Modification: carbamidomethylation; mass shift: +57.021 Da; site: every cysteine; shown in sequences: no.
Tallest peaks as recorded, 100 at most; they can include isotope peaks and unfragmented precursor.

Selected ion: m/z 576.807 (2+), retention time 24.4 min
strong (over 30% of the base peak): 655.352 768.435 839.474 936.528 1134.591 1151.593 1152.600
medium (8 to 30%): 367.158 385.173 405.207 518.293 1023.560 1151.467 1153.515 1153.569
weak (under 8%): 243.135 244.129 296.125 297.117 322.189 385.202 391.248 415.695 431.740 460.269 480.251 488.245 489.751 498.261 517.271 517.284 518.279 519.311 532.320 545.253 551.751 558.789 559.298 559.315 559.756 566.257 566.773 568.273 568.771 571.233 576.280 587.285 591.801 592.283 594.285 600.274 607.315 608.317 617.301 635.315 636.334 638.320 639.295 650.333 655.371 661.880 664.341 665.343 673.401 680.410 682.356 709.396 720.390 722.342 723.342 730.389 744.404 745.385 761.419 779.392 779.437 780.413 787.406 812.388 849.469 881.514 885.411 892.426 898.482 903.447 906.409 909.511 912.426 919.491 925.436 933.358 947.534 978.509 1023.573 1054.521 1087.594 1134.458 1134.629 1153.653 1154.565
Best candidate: ESPAIHITER
ID confidence: 99%
Modified residues: none
Formula: C49H81N15O17
Matched intensity: 56%
Cleavages seen: 8 of 9
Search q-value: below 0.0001
Precursor neutral mass: 1151.599 Da
Matched peaks: y(3) = 405.21, y(4) = 518.29, y(5) = 655.35, y(6) = 768.44, y(7) = 839.47, y(8) = 936.53, y(9) = 1023.56, b(4) = 385.17, b(5) = 498.26, b(6) = 635.32, b(9)++ = 489.75, y(5)-NH3 = 638.32, y(8)-NH3 = 919.49, b(3)-H2O = 296.13, b(4)-H2O = 367.16, b(5)-H2O = 480.25, b(6)-H2O = 617.30, b(7)-H2O = 730.39, p = 1152.60, internal-AIH = 322.19

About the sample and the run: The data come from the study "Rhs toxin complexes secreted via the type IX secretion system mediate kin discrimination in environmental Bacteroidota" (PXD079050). The sample was taken from Chryseobacterium nematophagum. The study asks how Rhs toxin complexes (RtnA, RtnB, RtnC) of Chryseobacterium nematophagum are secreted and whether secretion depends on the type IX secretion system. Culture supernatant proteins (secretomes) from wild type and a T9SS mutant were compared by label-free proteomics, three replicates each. Sample details: material: culture supernatant (secreted proteins); time: overnight culture; extract: TCA precipitation. Proteins were cut into peptides with trypsin. The data come from timsTOF HT.